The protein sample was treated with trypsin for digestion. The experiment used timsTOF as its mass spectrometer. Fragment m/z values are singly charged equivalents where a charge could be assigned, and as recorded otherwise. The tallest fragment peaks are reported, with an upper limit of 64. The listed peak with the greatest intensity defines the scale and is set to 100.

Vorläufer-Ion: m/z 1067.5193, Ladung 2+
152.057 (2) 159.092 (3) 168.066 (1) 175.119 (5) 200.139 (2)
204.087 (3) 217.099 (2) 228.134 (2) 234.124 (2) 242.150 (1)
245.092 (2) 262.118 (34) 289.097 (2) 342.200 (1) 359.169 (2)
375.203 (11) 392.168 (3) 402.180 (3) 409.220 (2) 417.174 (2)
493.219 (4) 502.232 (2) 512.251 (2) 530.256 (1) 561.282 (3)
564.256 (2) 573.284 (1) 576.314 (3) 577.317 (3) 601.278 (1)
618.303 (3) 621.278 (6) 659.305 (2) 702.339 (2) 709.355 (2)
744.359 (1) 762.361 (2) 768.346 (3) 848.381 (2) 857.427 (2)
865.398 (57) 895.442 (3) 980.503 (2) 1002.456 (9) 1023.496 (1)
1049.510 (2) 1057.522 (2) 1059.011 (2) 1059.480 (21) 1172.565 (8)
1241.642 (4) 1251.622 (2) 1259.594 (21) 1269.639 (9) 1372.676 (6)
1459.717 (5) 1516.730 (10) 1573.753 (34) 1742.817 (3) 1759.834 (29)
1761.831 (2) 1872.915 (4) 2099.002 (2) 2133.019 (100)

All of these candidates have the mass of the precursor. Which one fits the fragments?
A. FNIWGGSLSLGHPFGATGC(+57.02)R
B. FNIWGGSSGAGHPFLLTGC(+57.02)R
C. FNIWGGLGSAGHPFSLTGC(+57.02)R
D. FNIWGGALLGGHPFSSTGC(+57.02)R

FNIWGGSLSLGHPFGATGC(+57.02)R, option A.

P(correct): 99%
Interpreted peaks: 159.092 imm(W) | 175.119 y1 | 200.139 NI-CO internal | 228.134 NI internal | 234.124 a2 | 245.092 b2-NH3 | 262.118 b2 | 375.203 b3 | 392.168 y3 | 493.219 y4 | 561.282 b4 | 564.256 y5 | 601.278 b5-NH3 | 618.303 b5 | 621.278 y6 | 762.361 b7 | 768.346 y7 | 857.427 b8-H2O | 865.398 y8 | 1002.456 y9 | 1059.011 parent-NH3²⁺ | 1059.480 y10 | 1172.565 y11 | 1241.642 a12 | 1251.622 b12-H2O | 1259.594 y12 | 1269.639 b12 | 1372.676 y13 | 1459.717 y14 | 1516.730 y15 | 1573.753 y16 | 1742.817 y17-NH3 | 1759.834 y17 | 1872.915 y18